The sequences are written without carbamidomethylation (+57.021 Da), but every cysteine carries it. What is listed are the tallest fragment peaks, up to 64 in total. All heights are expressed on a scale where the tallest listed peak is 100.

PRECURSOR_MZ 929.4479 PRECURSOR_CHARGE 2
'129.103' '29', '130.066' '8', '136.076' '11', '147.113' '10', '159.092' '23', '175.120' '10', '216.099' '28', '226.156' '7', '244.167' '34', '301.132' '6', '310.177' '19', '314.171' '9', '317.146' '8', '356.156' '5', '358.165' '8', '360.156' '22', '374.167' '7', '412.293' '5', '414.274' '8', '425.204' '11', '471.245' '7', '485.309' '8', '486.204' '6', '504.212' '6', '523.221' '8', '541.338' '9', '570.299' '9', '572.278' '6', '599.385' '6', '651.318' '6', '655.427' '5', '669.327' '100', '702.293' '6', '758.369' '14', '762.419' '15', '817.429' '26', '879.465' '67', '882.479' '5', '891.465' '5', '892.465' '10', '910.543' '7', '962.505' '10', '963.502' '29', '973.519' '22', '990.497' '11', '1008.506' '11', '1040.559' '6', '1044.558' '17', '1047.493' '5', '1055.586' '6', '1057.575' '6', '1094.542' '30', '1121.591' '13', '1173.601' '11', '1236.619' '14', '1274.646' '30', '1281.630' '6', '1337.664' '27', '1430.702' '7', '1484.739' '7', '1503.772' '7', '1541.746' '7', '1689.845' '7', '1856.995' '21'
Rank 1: TNTGFTDLEPLPFDYK - very strong, 99%
Monoisotopic mass: 1856.8832 Da; Error: -1.1 ppm; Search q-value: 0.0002; From protein: Lipoprotein (SRIMR7_21695, A0ABY3Z5D8); Residues: 204-219
Fragment matches:
129.10: y1-H2O
136.08: imm(Y)
147.11: y1
216.10: b2
310.18: y2
317.15: b3
356.16: b4-H2O
358.17: DLE internal
360.16: PFD internal
374.17: b4
425.20: y3
504.21: b5-NH3
523.22: PFDY internal
572.28: y4
651.32: y5-H2O
669.33: y5
879.47: y7
990.50: y8-H2O
1008.51: y8
1121.59: y9
1236.62: y10
1337.66: y11
1484.74: y12
1541.75: y13

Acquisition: The analysed material came from Streptomyces rimosus subsp. rimosus. Recorded for this sample: material: cells. Enzymatic digestion was performed using trypsin. Acquired on Q Exactive HF. The peak lists were processed by MaxQuant, which moves fragments of known charge to their 1+ m/z.